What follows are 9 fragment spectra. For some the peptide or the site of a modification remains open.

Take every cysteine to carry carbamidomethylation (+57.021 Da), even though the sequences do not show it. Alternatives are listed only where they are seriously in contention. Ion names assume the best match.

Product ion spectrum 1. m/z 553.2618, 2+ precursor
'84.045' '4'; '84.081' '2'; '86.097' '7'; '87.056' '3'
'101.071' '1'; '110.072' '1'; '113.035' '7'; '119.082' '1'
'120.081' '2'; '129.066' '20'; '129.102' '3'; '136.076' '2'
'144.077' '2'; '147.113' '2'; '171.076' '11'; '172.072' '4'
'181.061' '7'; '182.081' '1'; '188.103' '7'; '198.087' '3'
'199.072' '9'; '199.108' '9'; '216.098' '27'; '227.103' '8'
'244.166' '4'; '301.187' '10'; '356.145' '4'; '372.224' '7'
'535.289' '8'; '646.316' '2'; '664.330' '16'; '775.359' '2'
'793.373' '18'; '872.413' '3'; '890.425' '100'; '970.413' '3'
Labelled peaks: [(84.045, "imm E-18"), (84.081, "imm K-17"), (87.056, "imm N"), (101.071, "int. AG-28"), (129.066, "int. AG"), (129.102, "y1-18"), (136.076, "imm Y"), (147.113, "y1"), (188.103, "a2"), (198.087, "b2-18"), (199.072, "b2-17"), (199.108, "int. PE-28"), (216.098, "b2"), (227.103, "int. PE"), (244.166, "y2"), (301.187, "y3"), (356.145, "int. PEE"), (372.224, "y4"), (535.289, "y5"), (646.316, "y6-18"), (664.330, "y6"), (775.359, "y7-18"), (793.373, "y7"), (872.413, "y8-18"), (890.425, "y8")]
Peptide: TNPEEYAGPK
Confidence in the match: 0.99
Close rivals: none in contention

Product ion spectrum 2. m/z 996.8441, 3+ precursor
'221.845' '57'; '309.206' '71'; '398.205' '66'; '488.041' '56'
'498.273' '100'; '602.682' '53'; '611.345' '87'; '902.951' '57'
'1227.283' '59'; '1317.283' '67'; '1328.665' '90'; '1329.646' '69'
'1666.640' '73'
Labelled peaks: [(1328.665, "y10")]
Peptide: TPMECGIGFAIILSGLPVYFFGVWWK
Confidence in the match: 0.60
Close rivals: none in contention

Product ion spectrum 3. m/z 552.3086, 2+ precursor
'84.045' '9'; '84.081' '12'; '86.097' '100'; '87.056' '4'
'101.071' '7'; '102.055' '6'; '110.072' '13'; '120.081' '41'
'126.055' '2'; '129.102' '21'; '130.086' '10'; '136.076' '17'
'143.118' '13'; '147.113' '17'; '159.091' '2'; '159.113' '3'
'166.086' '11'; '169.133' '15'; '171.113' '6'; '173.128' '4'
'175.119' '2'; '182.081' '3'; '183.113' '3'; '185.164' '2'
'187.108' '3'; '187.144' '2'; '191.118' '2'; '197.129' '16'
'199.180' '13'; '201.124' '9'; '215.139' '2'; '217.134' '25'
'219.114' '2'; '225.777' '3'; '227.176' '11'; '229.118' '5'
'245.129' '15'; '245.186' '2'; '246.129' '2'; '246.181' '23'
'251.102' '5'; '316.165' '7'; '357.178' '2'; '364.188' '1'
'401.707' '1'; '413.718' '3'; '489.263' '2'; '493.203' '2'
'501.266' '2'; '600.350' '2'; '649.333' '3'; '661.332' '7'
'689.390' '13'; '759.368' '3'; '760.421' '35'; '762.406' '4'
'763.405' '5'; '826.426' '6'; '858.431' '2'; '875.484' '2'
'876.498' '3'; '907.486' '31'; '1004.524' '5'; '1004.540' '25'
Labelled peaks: [(84.045, "imm Q-17"), (84.081, "imm K-17"), (86.097, "imm L/I"), (101.071, "imm Q"), (120.081, "imm F"), (129.102, "y1-18"), (130.086, "y1-17"), (147.113, "y1"), (169.133, "a2"), (173.128, "int. SI-28"), (183.113, "int. SI-18"), (191.118, "int. FA-28"), (197.129, "b2"), (201.124, "int. SI"), (217.134, "int. PF-28"), (219.114, "int. FA"), (245.129, "int. PF"), (246.181, "y2"), (316.165, "int. PFA"), (357.178, "int. IQD"), (489.263, "y4"), (689.390, "y6"), (760.421, "y7"), (858.431, "b8"), (907.486, "y8"), (1004.540, "y9")]
Peptide: VPFASIQDVK
Confidence in the match: 0.99
Close rivals: none in contention

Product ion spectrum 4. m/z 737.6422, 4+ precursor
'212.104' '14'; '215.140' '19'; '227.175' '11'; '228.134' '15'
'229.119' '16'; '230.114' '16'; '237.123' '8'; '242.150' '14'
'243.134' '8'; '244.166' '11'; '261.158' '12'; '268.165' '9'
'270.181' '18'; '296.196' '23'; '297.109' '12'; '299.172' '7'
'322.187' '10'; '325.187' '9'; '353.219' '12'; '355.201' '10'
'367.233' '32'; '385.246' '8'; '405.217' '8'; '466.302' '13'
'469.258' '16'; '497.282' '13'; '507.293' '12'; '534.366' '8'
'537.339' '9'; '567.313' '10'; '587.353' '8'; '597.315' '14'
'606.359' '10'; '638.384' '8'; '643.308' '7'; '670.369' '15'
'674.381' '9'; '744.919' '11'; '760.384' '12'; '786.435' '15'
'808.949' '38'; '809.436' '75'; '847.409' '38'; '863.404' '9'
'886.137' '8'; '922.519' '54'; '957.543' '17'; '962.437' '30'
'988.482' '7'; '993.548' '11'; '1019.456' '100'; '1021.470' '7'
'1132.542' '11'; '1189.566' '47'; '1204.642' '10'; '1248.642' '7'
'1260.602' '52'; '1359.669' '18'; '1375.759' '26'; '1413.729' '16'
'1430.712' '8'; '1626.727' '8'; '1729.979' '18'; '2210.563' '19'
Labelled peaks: [(212.104, "int. AAS-18"), (228.134, "int. VAG"), (230.114, "int. AAS"), (242.150, "int. GAL"), (268.165, "int. APV"), (270.181, "int. VVA"), (296.196, "int. PVV"), (299.172, "int. VAGA"), (322.187, "y2"), (355.201, "int. SAPV"), (367.233, "int. APVV"), (405.217, "b8^2"), (466.302, "int. PVVAV"), (469.258, "y3"), (497.282, "b10^2"), (537.339, "int. PVVAVA"), (567.313, "b12-18^2"), (597.315, "y4"), (760.384, "y5"), (809.436, "b8"), (847.409, "y6"), (922.519, "b9"), (962.437, "y7"), (993.548, "b10"), (1019.456, "y8"), (1132.542, "y9"), (1189.566, "y10"), (1204.642, "b13-18"), (1260.602, "y11"), (1359.669, "y12"), (1430.712, "y13")]
Peptide: YPHLVAGALAASAPVVAVAGLGDSYQFFR
Confidence in the match: 0.99
Close rivals: none in contention

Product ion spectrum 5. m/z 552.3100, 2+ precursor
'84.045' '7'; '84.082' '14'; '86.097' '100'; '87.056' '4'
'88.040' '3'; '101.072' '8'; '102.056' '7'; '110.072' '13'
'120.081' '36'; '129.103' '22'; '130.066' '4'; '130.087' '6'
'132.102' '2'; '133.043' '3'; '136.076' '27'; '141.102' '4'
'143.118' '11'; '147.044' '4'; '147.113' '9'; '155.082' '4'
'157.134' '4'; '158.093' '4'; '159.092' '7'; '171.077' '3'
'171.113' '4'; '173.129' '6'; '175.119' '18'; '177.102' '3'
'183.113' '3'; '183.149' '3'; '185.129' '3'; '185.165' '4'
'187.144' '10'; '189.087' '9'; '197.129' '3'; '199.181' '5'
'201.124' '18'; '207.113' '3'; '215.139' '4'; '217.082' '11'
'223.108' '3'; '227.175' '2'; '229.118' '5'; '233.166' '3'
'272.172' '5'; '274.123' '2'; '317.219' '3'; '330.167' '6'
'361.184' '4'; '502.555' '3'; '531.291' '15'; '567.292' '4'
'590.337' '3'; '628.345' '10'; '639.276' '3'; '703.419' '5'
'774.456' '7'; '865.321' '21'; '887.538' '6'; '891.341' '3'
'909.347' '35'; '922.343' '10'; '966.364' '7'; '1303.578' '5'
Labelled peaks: [(84.045, "imm E-18"), (84.082, "imm K-17"), (86.097, "imm L/I"), (102.056, "imm E"), (129.103, "y1-18"), (130.087, "y1-17"), (133.043, "imm C(cam)"), (147.113, "y1"), (189.087, "a2"), (217.082, "b2"), (317.219, "y3"), (330.167, "b3"), (590.337, "y5"), (703.419, "y6"), (774.456, "y7"), (887.538, "y8")]
Peptide: SELALCLGLK
Confidence in the match: 0.99
Close rivals: none in contention

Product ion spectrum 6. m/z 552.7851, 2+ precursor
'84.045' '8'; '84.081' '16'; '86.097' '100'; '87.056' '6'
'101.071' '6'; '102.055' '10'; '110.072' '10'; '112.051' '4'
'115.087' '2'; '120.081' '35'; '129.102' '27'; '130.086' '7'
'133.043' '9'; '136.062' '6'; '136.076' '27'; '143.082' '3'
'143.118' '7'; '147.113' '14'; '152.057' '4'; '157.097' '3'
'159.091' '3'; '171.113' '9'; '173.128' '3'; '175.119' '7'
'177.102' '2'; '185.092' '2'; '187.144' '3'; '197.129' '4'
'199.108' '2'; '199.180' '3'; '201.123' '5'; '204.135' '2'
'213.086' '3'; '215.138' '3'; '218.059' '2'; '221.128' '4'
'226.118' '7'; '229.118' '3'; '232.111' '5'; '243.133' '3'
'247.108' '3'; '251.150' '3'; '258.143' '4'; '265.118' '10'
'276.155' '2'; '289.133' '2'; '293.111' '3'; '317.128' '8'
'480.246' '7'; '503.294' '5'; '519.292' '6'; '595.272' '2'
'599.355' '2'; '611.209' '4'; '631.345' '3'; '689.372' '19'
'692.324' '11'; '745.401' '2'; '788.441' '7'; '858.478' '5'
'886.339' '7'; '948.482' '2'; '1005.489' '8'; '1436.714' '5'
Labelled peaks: [(84.045, "imm Q-17"), (101.071, "imm Q"), (129.102, "a2"), (133.043, "imm C(cam)"), (157.097, "b2"), (159.091, "imm W"), (175.119, "y1"), (289.133, "a3"), (317.128, "b3"), (503.294, "y4"), (689.372, "y5"), (788.441, "y6"), (1005.489, "y8")]
Peptide: VGCVWQTVR
Confidence in the match: 0.99
Close rivals: none in contention

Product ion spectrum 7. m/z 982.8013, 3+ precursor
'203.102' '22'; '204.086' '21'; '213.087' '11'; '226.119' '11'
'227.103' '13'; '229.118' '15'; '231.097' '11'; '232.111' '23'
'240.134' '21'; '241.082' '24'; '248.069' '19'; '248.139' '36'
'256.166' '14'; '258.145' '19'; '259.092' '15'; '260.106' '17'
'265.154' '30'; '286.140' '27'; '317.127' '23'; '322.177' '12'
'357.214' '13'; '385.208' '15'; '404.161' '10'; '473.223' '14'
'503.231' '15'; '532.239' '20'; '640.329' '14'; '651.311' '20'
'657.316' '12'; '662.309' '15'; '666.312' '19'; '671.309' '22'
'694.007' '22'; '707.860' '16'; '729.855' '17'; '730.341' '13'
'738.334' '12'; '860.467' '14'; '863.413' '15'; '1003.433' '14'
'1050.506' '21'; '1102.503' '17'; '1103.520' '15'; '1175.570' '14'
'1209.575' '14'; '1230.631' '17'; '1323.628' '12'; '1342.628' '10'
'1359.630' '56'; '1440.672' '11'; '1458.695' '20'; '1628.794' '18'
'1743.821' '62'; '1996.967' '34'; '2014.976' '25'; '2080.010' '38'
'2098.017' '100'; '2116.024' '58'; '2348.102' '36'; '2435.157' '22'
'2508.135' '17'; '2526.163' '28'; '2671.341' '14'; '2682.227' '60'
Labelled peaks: [(229.118, "b2"), (863.413, "b16-18^2"), (1628.794, "b15"), (1743.821, "b16"), (2116.024, "y19-64")]
Peptide: VEPQLAEDQPVHGDLDLVM(ox)NLM(ox)DAHK
Confidence in the match: 0.55
Close rivals: none in contention

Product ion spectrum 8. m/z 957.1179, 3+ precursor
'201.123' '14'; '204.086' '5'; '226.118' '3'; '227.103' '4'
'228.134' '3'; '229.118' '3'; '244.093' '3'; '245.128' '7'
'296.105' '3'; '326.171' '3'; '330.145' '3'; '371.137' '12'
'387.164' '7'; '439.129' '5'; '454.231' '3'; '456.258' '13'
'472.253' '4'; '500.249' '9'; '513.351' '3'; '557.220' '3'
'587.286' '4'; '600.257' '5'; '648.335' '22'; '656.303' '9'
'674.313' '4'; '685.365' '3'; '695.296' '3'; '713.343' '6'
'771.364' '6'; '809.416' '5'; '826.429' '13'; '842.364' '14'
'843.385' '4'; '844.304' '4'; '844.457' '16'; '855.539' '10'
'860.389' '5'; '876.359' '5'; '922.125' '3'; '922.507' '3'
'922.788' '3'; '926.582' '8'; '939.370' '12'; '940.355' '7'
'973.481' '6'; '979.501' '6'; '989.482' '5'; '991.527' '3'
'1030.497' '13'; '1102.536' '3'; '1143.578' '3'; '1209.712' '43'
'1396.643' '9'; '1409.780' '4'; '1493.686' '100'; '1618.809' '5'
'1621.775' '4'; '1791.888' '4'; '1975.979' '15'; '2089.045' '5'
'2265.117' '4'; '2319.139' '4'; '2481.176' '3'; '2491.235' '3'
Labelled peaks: [(201.123, "a2"), (229.118, "b2"), (371.137, "b3-18"), (439.129, "int. CYD"), (513.351, "y4"), (855.539, "y8"), (876.359, "b7-18"), (926.582, "y9"), (1209.712, "y11"), (1409.780, "y13"), (1975.979, "y18"), (2089.045, "y19"), (2481.176, "y22")]
Peptide: EVCYDNLGCFSDAEPWAGTAIRPLK
Confidence in the match: 0.90
Close rivals: none in contention

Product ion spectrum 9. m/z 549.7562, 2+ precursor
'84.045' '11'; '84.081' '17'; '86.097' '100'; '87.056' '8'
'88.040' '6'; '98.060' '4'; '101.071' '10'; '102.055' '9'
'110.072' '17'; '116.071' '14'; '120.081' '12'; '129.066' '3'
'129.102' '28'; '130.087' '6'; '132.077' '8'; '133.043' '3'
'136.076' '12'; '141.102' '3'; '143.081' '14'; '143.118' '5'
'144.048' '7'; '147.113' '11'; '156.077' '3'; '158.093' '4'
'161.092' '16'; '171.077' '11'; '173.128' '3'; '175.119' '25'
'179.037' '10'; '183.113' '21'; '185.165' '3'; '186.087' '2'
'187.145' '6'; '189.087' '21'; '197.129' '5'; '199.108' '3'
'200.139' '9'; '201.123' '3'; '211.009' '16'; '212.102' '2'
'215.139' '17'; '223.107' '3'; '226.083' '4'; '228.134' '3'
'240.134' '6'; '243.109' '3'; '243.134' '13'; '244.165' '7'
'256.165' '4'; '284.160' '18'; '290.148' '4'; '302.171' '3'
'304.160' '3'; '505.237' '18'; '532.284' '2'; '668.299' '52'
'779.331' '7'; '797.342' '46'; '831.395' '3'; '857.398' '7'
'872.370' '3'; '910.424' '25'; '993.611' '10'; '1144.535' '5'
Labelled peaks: [(84.045, "imm E-18"), (86.097, "imm L/I"), (87.056, "imm N"), (102.055, "imm E"), (136.076, "imm Y"), (158.093, "y1-17"), (161.092, "a2"), (171.077, "b2-18"), (175.119, "y1"), (187.145, "int. TL-28"), (189.087, "b2"), (197.129, "int. TL-18"), (215.139, "int. TL"), (243.134, "int. LE"), (284.160, "b3-18"), (302.171, "b3"), (304.160, "y2"), (505.237, "y4"), (668.299, "y5"), (779.331, "y6-18"), (797.342, "y6"), (910.424, "y7")]
Peptide: STLEYSNER
Confidence in the match: 0.99
Close rivals: none in contention

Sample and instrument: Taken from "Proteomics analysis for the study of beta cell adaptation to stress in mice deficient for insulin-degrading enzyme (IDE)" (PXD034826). Source organism: Mus musculus. Digestion of the proteins employed trypsin. Source instrument: timsTOF. These are deconvoluted peaks, so an ion of higher charge, the precursor included, can appear at its 1+ m/z.